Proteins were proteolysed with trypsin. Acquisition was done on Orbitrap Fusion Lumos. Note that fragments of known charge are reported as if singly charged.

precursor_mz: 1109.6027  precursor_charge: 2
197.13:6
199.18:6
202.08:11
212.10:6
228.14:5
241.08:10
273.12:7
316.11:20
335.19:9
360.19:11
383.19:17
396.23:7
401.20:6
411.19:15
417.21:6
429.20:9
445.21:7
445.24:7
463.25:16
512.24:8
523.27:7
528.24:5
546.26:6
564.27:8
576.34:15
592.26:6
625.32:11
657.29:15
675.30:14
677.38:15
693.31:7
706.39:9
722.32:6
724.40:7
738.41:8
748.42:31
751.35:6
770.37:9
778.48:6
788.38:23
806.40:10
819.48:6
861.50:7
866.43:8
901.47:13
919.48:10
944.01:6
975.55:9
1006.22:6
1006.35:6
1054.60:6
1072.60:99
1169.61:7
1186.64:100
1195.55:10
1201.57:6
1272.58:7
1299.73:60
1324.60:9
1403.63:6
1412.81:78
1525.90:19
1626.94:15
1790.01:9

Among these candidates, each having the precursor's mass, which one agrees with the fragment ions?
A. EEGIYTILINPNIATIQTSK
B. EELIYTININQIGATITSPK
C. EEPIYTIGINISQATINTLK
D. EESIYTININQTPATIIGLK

Choice A (EEGIYTILINPNIATIQTSK).

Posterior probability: 0.99
Assigned peaks:
1186.64 y11
1072.60 y10
1412.81 y13
1299.73 y12
748.42 y7
788.38 b7-H2O
316.11 b3
1525.90 y14
463.25 y4
411.19 b4-H2O
576.34 y5
1626.94 y15
677.38 y6
675.30 b6-H2O
901.47 b8-H2O
241.08 b2-H2O
919.48 b8
806.40 b7
335.19 y3
429.20 b4
975.55 y9
1790.01 y16
564.27 a5
693.31 b6
861.50 y8
1169.61 y11-NH3
445.24 y4-H2O
396.23 int. PNIA
401.20 a4
1054.60 y10-H2O
212.10 int. NP
592.26 b5
228.14 int. IN